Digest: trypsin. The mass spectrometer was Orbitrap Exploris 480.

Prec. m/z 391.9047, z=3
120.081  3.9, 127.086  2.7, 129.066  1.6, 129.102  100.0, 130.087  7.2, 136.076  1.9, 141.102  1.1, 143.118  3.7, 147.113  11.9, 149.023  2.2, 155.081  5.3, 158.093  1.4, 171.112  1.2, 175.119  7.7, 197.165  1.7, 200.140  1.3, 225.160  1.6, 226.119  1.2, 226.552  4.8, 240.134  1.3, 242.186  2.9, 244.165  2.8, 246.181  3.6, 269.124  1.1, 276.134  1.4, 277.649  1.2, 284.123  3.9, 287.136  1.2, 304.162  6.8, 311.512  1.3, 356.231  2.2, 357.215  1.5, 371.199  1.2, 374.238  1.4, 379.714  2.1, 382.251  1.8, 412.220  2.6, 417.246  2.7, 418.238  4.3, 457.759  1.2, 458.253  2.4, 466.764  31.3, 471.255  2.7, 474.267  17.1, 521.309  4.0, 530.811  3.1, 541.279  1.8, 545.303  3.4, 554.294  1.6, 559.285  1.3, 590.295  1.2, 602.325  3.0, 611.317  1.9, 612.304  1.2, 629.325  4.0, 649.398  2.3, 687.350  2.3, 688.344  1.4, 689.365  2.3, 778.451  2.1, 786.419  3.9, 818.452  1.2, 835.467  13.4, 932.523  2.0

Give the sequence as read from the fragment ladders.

The precursor sits at m/z 391.9047 with charge 3+, so the neutral mass is 1172.692 Da.

From a start of water plus a proton (19.018), the y ions read from the C-terminal end:
y1 147.113: +128.095 = K
y2 246.181: +99.068 = V
y3 374.238: +128.057 = Q
y4 521.309: +147.071 = F
y5 649.398: +128.089 = K
y6 778.451: +129.053 = E
y7 835.467: +57.016 = G
y8 932.523: +97.056 = P
Gap from the last y ion to MH+: 241.18 = possibly K + L/I (order not shown)

The steps fix [241.18]PGEKFQVK, where a mass stands for residues that they leave open.

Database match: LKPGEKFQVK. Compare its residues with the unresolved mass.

241.18: LK, 241.179 by calculation
Its calculated mass is 1172.692 Da, and the precursor gives 1172.692.

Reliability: firm
Interpreted peaks: Imm-F at 120.081, y1-18 at 129.102, y1-17 at 130.087, y1 at 147.113, b2-17 at 225.160, b2 at 242.186, y2 at 246.181, int PGE at 284.123, y8(3+) at 311.512, y3-18 at 356.231, y3-17 at 357.215, y3 at 374.238, int KPGE at 412.220, y7(2+) at 418.238, y8-18(2+) at 457.759, y8-17(2+) at 458.253, y8(2+) at 466.764, y4 at 521.309, y9(2+) at 530.811, int PGEKF at 559.285, y5 at 649.398, int PGEKFQ at 687.350, y6 at 778.451, y7 at 835.467, y8 at 932.523